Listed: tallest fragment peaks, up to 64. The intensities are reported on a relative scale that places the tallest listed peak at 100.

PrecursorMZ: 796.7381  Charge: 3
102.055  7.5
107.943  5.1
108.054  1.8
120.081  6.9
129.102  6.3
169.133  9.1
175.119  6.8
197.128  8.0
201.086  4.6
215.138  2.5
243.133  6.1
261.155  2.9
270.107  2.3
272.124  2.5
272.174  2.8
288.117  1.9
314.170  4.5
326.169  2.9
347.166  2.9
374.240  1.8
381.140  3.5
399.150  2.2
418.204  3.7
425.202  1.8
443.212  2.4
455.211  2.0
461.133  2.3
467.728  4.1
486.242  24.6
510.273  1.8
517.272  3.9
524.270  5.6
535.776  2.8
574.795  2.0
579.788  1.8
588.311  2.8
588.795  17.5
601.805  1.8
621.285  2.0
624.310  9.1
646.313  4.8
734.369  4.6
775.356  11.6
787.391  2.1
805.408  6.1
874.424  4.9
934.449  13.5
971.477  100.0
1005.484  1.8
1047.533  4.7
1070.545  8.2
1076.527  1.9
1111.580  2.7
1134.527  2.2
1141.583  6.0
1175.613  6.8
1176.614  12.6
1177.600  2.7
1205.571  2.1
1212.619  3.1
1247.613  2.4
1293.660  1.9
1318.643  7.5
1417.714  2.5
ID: FSKEELAEIEAAVPVEEVAGDR
Confidence: 0.99
Theoretical neutral mass: 2387.1856 Da
Explained intensity: 81%
Organism: Marchantia polymorpha
Neutral mass: 2387.192 Da
Stretches of unproven order: F1-E5, G20-D21
Annotation:
y1: 175.119
y3: 347.166
y4: 418.204
y5: 517.272
y6: 646.313
y7: 775.356
y8: 874.424
y9: 971.477
y9++: 486.242
y10: 1070.545
y10++: 535.776
y11: 1141.583
y12: 1212.619
b5: 621.285
b6: 734.369
b7: 805.408
b8: 934.449
b8++: 467.728
b9: 1047.533
b9++: 524.270
b10++: 588.795
b11: 1247.613
b11++: 624.310
b12: 1318.643
b13: 1417.714
b7-H2O: 787.391
b10-H2O++: 579.788
int(VP-CO): 169.133
int(VP): 197.128
int(AE): 201.086
int(EL-CO): 215.138
int(EL): 243.133
int(EAA): 272.124
int(ELA): 314.170
int(PVE): 326.169
int(EELA): 443.212
int(PVEE): 455.211
E immonium: 102.055
F immonium: 120.081
Probable co-eluting peptide: EGTEPSAFWNVLGGK (2+, m/z 796.39): y3 261.155, b3 288.117, y4 374.240, y11 1175.613

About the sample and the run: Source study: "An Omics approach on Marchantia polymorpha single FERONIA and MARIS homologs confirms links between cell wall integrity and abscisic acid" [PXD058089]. Sample organism: Marchantia polymorpha. Proteolytic enzyme: trypsin. Peptides were fragmented with HCD and the spectra were recorded on Q Exactive Plus.